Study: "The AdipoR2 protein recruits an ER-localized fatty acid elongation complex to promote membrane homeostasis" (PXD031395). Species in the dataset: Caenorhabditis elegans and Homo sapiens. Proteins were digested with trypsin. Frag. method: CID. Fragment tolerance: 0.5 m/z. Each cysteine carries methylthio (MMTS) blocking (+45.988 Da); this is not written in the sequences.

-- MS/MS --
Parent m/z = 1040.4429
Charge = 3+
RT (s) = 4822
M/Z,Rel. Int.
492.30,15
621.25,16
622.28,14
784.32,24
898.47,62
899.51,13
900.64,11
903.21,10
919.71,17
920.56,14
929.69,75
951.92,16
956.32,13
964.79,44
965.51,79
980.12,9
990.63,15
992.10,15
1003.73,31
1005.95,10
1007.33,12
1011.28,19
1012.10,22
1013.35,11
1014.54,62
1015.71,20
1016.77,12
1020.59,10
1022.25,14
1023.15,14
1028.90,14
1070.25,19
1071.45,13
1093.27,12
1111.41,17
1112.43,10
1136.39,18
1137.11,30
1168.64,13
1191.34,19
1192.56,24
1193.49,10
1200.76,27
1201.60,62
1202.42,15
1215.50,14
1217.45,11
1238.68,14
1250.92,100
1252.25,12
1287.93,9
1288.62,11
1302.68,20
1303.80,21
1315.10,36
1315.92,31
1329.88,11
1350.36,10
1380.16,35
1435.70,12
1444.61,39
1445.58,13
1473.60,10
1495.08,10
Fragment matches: 492.30 y4 | 621.25 y5 +E | 784.32 y6 +Y | 898.47 y7 +N | 1011.28 y8 +I | 1217.45 y10 +GC | 929.69 y16^2 | 964.79 y17^2 +A | 1014.54 y18^2 +V | 1136.39 y20^2 +ML | 1200.76 y21^2 +E | 1250.92 y22^2 +V | 1315.10 y23^2 +E | 1444.61 y25^2 +EE | 1495.08 y26^2 +T | 1191.34 b10 | 951.92 b17^2 | 1111.41 b20^2 +GCI | 1168.64 b21^2 +N | 1350.36 b24^2 +YEA | 899.51 y7 M+1
Best candidate: MTEEEVEMLVAGHEDSN(deam)GCINYEAFVR
ID confidence: 0.85
Lower-ranked matches: anything else (0.15)
Modifications: deamidation on N17
Chemical formula: C130H199N33O48S4
Precursor error: +1.3 ppm
Matched intensity: 46%
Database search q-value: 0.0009
Organism: Homo sapiens
Precursor neutral mass: 3118.307 Da
Stretches of unproven order: M8-L9, G12-N17, G18-C19, F25-R27